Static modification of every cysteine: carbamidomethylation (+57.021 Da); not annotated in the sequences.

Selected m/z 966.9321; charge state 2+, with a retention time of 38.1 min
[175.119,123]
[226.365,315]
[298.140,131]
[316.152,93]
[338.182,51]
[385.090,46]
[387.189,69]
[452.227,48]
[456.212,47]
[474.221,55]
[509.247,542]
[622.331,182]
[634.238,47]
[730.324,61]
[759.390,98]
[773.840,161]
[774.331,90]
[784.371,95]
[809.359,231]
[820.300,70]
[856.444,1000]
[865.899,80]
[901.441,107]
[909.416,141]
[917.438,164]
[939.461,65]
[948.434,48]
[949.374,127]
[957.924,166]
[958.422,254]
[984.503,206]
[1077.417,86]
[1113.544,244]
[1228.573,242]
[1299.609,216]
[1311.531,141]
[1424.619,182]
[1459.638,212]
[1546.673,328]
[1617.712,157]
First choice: N(deam)SIASCADEQPHIGNYR
Estimated confidence: firm, 99%
Chemical formula: C79H121N25O30S
Matched intensity: 83%
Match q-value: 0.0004
Protein: MAP/microtubule affinity-regulating kinase 3 (MARK3, P27448)
Stretches of unproven order: none
Matched peaks:
| m/z | ion |
|---|---|
| 175.119 | y(1) |
| 298.140 | b(3)-18 |
| 316.152 | b(3) |
| 338.182 | y(2) |
| 387.189 | b(4) |
| 452.227 | y(3) |
| 456.212 | b(5)-18 |
| 474.221 | b(5) |
| 509.247 | y(4) |
| 622.331 | y(5) |
| 730.324 | y(12)^2 |
| 759.390 | y(6) |
| 773.840 | y(13)^2 |
| 809.359 | y(14)^2 |
| 856.444 | y(7) |
| 865.899 | y(15)^2 |
| 909.416 | y(16)^2 |
| 957.924 | prec-18^2 |
| 958.422 | prec-17^2 |
| 984.503 | y(8) |
| 1077.417 | b(10) |
| 1113.544 | y(9) |
| 1228.573 | y(10) |
| 1299.609 | y(11) |
| 1311.531 | b(12) |
| 1424.619 | b(13) |
| 1459.638 | y(12) |
| 1546.673 | y(13) |
| 1617.712 | y(14) |

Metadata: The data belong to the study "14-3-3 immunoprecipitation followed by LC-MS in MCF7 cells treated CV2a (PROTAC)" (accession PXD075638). The sample material stems from Homo sapiens. Recorded for this sample: strain: MCF7; material: cells; extract: pan-14-3-3 immunoprecipitation. Proteins were cut into peptides with trypsin. Recorded with HCD fragmentation (instrument: Orbitrap Exploris 480).